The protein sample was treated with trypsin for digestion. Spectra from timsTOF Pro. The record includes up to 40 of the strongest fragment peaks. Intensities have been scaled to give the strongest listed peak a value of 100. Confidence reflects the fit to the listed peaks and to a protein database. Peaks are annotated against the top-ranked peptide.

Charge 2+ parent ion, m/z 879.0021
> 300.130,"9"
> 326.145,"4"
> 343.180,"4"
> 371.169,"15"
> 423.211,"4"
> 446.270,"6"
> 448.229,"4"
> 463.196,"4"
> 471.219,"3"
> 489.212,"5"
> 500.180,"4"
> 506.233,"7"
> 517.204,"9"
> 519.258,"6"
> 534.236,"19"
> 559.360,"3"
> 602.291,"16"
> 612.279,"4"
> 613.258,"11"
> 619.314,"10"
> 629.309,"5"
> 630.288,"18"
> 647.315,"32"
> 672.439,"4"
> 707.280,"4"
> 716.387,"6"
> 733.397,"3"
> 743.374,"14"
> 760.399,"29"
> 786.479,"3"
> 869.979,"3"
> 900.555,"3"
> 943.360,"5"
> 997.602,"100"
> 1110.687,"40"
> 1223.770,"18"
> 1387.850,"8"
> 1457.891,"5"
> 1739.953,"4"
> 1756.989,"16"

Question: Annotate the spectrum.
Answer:
446.27,y4
559.36,y5 +L
672.44,y6 +I
900.56,y8 +LD
997.60,y9 +P
1110.69,y10 +I
1223.77,y11 +I
1457.89,y13 +AY
300.13,b3 +GNQ
371.17,b4 +A
534.24,b5 +Y
647.32,b6 +I
760.40,b7 +I
517.20,b5-NH3
629.31,b6-H2O
630.29,b6-NH3
743.37,b7-NH3
506.23,a5
1756.99,prec

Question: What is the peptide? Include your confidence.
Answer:
#1 GNQAYIIPLDILGITR, probability 0.99

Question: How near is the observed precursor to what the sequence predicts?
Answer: Calc. m/z 879.0014, error +0.8 ppm.

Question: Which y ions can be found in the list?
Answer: y4, y5, y6, y8, y9, y10, y11 and y13.